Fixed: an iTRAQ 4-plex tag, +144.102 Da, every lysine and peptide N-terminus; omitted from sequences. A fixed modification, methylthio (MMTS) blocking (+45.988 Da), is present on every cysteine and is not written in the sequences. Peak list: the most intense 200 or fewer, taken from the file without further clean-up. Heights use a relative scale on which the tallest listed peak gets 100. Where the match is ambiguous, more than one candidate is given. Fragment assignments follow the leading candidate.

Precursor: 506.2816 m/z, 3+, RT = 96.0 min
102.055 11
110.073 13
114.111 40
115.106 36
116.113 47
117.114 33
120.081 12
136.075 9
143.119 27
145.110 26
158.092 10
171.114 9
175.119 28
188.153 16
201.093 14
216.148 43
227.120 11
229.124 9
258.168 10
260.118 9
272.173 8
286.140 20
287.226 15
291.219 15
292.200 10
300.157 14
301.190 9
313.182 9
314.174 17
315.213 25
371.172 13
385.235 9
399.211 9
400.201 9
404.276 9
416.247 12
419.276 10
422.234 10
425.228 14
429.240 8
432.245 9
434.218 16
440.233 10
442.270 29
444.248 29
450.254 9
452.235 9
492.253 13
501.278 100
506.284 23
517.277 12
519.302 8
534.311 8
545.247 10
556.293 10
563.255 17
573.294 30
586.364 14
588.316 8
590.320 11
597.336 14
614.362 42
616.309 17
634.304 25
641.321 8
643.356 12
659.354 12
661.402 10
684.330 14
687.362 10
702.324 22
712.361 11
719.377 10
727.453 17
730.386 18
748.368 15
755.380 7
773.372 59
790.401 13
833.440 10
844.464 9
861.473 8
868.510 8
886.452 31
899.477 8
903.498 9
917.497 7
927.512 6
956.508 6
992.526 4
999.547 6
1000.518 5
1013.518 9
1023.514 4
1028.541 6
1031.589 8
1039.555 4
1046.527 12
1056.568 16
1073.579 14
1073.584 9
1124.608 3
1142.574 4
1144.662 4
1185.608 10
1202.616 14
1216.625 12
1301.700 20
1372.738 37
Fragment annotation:
y(1): 175.119
y(4): 590.320
y(6): 790.401
y(7): 903.498
y(9): 1073.584
y(10): 1202.616
y(11): 1301.700
b(1): 216.148
b(2): 315.213
b(4): 501.278
b(5): 614.362
b(6): 727.453
b(8): 927.512
y(1)-NH3: 158.092
y(4)-NH3: 573.294
y(5)-NH3: 702.324
y(6)-NH3: 773.372
y(7)-NH3: 886.452
y(8)-NH3: 999.547
y(9)-NH3: 1056.568
y(10)-NH3: 1185.608
a(1): 188.153
a(5): 586.364
parent+++: 506.284
int. VEG: 286.140
int. EGL: 300.157
int. EMQR: 545.247
immonium E: 102.055
tag ion: 145.110
reporter: 114.111
reporter: 115.106
reporter: 116.113
reporter: 117.114
Shortlist:
#1 AVEGLLAEMQRR [99%]
Modifications: only the fixed ones | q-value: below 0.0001 | Source protein: NAD(P)/FAD-dependent oxidoreductase (DN052_06865, A0A2W1KJS3) | Residues: 200-211 | Observed mass: 1515.823 Da | Order not fixed by the main ion series: A7-E8, M9-R11

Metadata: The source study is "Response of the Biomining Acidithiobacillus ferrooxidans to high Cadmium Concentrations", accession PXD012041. Taxon: Acidithiobacillus ferrooxidans ATCC 53993. The sample: strain: ATCC 53993; material: cells; itraq mix: control (114), adapted to 100 mM CdSO4 (115), 60 min shock in 75 mM CdSO4 (116). The proteins had been digested by trypsin. Tandem mass spectra were obtained on TripleTOF 5600.